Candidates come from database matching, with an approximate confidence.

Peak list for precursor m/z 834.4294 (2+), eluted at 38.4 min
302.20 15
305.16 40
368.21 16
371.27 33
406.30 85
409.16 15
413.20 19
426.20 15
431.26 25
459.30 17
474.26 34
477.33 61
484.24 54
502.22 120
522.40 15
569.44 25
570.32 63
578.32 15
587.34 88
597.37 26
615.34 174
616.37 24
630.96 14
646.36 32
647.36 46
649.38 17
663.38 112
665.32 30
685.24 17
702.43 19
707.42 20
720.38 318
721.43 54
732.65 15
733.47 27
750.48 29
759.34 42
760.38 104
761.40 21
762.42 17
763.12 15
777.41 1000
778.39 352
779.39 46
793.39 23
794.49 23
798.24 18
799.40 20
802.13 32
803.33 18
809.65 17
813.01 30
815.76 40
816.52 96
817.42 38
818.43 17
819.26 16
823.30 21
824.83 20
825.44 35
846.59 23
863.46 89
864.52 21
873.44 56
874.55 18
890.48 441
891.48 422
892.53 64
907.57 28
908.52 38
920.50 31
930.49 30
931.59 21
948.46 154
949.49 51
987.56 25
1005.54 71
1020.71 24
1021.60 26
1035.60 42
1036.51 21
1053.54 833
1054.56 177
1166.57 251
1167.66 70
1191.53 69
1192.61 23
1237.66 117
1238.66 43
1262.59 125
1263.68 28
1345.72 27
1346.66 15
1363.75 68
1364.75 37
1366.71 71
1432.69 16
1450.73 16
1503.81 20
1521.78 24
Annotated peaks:
m/z 777.41: y8
m/z 1053.54: y10
m/z 890.48: y9
m/z 720.38: y7
m/z 1166.57: y11
m/z 1054.56: y10 isotope
m/z 615.34: b6
m/z 948.46: b9
m/z 1262.59: b12
m/z 502.22: b5
m/z 1237.66: y12
m/z 663.38: y6
m/z 760.38: b7-H2O or y8-NH3
m/z 863.46: a8
m/z 587.34: a6
m/z 406.30: y4
m/z 1366.71: y13
m/z 1005.54: b10
m/z 1167.66: y11 isotope
m/z 1191.53: b11
m/z 1363.75: b13
m/z 477.33: y5
m/z 484.24: b5-H2O
m/z 721.43: y7 isotope
m/z 949.49: b9 isotope
m/z 1238.66: y12 isotope
m/z 759.34: y8-H2O
m/z 1035.60: y10-H2O
m/z 305.16: y3
m/z 1364.75: b13 isotope
m/z 825.44: precursor-H2O++
m/z 474.26: a5
m/z 646.36: y6-NH3
m/z 920.50: a9
m/z 930.49: b9-H2O
m/z 750.48: a7
m/z 1263.68: b12 isotope
m/z 1345.72: b13-H2O
m/z 597.37: b6-H2O
m/z 431.26: b4
m/z 987.56: b10-H2O
m/z 616.37: b6 isotope
m/z 1521.78: b15
m/z 1192.61: b11 isotope
m/z 931.59: b9-H2O isotope
m/z 413.20: b4-H2O
m/z 1432.69: b14-H2O
m/z 1450.73: b14
m/z 302.20: b3
m/z 1346.66: b13-H2O isotope
Candidates: {"MGIEAIYLGGWATSAK": 0.99}
Modified residues: none | Molecular formula: C76H118N18O22S | Calculated monoisotopic mass: 1666.8389 Da | Mass error: +3.2 ppm | Explained intensity: 73% | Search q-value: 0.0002 | Protein's organism: Mycobacterium tuberculosis | Order taken from the database: M1-I3

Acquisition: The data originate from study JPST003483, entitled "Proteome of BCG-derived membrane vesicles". This sample is of Mycobacterium tuberculosis variant bovis BCG origin. The protein sample was treated with trypsin for digestion. Spectrometer: LTQ Orbitrap Velos Pro. Expect fragment mass errors of up to 0.5 m/z.